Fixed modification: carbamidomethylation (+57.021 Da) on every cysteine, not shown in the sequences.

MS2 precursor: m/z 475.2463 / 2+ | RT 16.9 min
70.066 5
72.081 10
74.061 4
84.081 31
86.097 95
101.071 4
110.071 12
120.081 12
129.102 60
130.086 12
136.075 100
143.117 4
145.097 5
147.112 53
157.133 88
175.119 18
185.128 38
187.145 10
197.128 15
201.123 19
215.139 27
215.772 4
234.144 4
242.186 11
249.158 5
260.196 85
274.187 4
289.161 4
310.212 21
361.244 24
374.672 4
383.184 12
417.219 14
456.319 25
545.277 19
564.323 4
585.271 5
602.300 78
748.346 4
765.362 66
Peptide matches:
1. ALYGQQNR - confident, 99%
Modifications: none; Calculated mass: 948.4777 Da; Mass error: +0.3 ppm; Bond coverage: 6 of 7; Neutral mass: 948.478 Da; Order not fixed by the main ion series: A1-L2
Explained peaks: 86.10 -> imm L/I, 101.07 -> imm Q, 136.08 -> imm Y, 157.13 -> a2, 175.12 -> y1, 185.13 -> b2, 289.16 -> y2, 374.67 -> y6-NH3 2+, 383.18 -> y6 2+, 417.22 -> y3, 545.28 -> y4, 585.27 -> y5-NH3, 602.30 -> y5, 765.36 -> y6

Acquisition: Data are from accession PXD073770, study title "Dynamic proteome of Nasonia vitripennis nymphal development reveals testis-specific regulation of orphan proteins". Material from Nasonia vitripennis was analysed. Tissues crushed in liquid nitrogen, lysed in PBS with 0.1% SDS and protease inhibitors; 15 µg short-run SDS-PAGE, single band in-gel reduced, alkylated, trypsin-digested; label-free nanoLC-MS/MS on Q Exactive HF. Proteins were digested with trypsin. Instrument | Q Exactive HF.